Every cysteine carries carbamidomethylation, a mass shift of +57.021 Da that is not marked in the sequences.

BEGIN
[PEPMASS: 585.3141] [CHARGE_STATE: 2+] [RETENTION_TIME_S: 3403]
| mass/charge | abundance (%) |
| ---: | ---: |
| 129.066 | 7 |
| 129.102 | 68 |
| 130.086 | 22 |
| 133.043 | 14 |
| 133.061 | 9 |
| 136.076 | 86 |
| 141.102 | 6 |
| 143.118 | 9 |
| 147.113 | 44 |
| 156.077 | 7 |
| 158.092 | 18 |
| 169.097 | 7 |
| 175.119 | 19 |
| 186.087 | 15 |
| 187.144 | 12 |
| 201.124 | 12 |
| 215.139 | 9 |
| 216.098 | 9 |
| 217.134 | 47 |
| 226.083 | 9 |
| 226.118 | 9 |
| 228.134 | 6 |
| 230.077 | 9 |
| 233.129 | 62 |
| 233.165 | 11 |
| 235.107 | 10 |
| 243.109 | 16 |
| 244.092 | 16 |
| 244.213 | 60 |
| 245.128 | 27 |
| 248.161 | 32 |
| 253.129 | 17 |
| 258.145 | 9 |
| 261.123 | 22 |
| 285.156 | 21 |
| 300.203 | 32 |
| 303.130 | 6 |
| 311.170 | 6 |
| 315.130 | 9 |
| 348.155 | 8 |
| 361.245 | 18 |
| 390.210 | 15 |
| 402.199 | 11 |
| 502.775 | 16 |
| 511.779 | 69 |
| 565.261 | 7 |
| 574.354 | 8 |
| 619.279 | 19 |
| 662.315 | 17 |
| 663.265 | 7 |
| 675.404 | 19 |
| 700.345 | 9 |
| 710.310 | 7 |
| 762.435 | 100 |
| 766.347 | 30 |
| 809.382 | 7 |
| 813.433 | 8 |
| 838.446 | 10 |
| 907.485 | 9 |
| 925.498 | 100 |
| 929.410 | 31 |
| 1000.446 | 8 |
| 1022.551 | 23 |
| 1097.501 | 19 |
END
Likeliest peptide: FPYSTNVLTK (high)
Modifications: none
Chemical formula: C55H84N12O16
Monoisotopic mass: 1168.6128 Da
Intensity explained: 62%
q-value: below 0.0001
Protein: Dipeptidyl-peptidase, putative (EHI_182720, C4LV53)
Location: 639-648
Measured neutral mass: 1168.614 Da
Order taken from the database: none
Annotation:
147.113: y1
248.161: y2
361.245: y3
574.354: y5
675.404: y6
762.435: y7
925.498: y8
1022.551: y9
511.779: y9++
245.128: b2
710.310: b6
809.382: b7
129.102: y1-H2O
130.086: y1-NH3
907.485: y8-H2O
502.775: y9-H2O++
217.134: a2
187.144: LT-CO internal
215.139: LT internal
216.098: TN internal
233.129: PY-CO internal
261.123: PY internal
303.130: STN internal
348.155: PYS internal
402.199: STNV internal
662.315: PYSTNV internal
136.076: imm. Y
Likely interfering peptide: NAVITCPAYFNDSQR/3 at m/z 585.94, with y1 175.119, b2 186.087, b3 285.156, y3 390.210, y5 619.279, y6 766.347, y7 929.410, y8 1000.446, y9 1097.501

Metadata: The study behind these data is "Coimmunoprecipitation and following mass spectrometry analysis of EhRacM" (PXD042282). The sample was sourced from Entamoeba histolytica HM-1:IMSS. Peptides were generated by digestion with trypsin. Instrument: Orbitrap Fusion Lumos.